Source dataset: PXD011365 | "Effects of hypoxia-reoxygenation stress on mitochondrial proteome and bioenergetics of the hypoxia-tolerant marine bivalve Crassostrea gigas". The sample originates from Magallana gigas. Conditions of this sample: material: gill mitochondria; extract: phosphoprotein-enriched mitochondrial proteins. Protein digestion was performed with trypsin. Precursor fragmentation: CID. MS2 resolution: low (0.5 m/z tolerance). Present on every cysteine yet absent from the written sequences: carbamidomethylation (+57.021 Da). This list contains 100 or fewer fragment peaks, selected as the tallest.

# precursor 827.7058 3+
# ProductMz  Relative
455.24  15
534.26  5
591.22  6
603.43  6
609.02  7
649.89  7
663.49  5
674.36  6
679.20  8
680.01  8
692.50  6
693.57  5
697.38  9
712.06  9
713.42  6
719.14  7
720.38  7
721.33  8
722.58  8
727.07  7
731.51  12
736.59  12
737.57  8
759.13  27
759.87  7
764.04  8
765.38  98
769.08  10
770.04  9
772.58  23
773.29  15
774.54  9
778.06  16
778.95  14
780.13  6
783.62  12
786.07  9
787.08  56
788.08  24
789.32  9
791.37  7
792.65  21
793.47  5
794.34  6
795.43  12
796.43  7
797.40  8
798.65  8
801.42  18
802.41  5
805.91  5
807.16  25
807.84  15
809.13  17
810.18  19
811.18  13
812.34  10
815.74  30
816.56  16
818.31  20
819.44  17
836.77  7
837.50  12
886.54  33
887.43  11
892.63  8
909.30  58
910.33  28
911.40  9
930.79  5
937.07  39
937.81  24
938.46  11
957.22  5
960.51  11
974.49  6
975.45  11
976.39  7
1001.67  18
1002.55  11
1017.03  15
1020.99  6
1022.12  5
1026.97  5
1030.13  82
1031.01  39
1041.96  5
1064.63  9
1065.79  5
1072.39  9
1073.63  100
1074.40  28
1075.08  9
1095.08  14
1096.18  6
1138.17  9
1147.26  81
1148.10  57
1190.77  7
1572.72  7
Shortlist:
- TSFSGETVEADRYEPDYTSQAK (near certain, 99%)
Mods: none
Intensity explained: 46%
Backbone bonds with an ion: 11 of 21
Measured neutral mass: 2480.096 Da
Peptide ends: one end was not made by the enzyme
Order taken from the database: V8-E9, A10-E14, P15-D16, T18-K22
Peak labels: {"y5": 534.26, "y6": 697.38, "y8": 909.30, "y8²⁺": 455.24, "y13²⁺": 772.58, "y15²⁺": 886.54, "y16²⁺": 937.07, "y17²⁺": 1001.67, "y18²⁺": 1030.13, "y19²⁺": 1073.63, "y20²⁺": 1147.26, "y20³⁺": 765.38, "y21²⁺": 1190.77, "b9": 938.46, "b14": 1572.72, "b14²⁺": 787.08, "b17²⁺": 974.49, "y7-NH3": 795.43, "y19-H2O²⁺": 1064.63, "y20-H2O²⁺": 1138.17, "b6-H2O": 591.22, "b8-H2O": 791.37, "b14-H2O²⁺": 778.06, "y7-NH3 13C": 796.43, "y8 13C": 910.33}